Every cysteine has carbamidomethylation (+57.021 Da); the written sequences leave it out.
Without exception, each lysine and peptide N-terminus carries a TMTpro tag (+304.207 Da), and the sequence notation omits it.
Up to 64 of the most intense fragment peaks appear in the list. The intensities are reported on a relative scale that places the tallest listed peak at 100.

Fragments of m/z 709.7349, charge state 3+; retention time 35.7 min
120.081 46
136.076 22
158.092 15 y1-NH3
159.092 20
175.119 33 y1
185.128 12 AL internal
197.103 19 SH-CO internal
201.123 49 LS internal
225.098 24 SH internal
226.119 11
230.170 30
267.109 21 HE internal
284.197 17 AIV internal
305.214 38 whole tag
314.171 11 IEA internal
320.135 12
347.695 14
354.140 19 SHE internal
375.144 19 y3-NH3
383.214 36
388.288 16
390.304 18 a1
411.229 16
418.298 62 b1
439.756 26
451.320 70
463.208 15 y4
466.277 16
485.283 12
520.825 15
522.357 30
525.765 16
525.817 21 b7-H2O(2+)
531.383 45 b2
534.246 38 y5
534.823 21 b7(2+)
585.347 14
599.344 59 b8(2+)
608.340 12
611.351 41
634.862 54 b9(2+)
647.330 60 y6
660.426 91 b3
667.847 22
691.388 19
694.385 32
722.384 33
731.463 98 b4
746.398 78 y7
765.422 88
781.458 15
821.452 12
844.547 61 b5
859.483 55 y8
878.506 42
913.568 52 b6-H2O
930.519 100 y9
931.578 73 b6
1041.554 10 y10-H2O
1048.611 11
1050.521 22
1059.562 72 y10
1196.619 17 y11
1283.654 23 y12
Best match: LIEALSHEAIVLAACGR
Certainty: near certain
PTMs: only the fixed ones; Elemental formula: C87[13C]7H160N24[15N]2O27S; Monoisotopic mass: 2126.1842 Da; Matched intensity: 64%; Cleavages seen: 14 of 16; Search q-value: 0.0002; Stretches of unproven order: A14-G16

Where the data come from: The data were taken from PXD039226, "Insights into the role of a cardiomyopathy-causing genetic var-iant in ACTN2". Material from Mus musculus was analysed. Experimental condition: strain: C57BL/6J; material: embryonic heart ventricle; time: embryonic day 15.5; multiplexed genotypes: wild type and homozygous Actn2 p.Met228Thr (6 each). The proteins underwent trypsin digestion. Instrument used: Q Exactive HF.